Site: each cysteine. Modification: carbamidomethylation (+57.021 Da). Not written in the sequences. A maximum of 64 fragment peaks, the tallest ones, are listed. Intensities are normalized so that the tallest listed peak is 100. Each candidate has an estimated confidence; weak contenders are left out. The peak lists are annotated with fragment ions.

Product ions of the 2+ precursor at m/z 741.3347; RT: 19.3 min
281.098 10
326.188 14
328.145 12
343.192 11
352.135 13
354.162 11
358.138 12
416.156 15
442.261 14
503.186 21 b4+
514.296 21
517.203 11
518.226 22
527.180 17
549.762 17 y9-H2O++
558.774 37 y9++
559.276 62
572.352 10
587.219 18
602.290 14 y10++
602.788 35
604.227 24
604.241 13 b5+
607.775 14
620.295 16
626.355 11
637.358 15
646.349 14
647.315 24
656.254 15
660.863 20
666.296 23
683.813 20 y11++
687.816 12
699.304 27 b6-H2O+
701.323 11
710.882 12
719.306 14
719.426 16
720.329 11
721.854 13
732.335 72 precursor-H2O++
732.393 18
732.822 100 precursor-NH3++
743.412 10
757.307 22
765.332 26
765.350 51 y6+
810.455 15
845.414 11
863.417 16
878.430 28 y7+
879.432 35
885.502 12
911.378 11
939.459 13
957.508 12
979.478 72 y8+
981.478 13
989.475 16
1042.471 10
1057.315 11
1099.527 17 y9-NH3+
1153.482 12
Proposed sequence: DYSHTLTCVTER (99%)
PTMs: only the fixed ones
Mass error: -4.6 ppm
Bonds covered: 6 of 11

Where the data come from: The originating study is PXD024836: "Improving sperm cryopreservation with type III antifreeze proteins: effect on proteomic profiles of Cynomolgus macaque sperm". Sample details: organism: Macaca fascicularis; material: sperm. Proteolytic enzyme: trypsin. The experiment used timsTOF Pro as its mass spectrometer.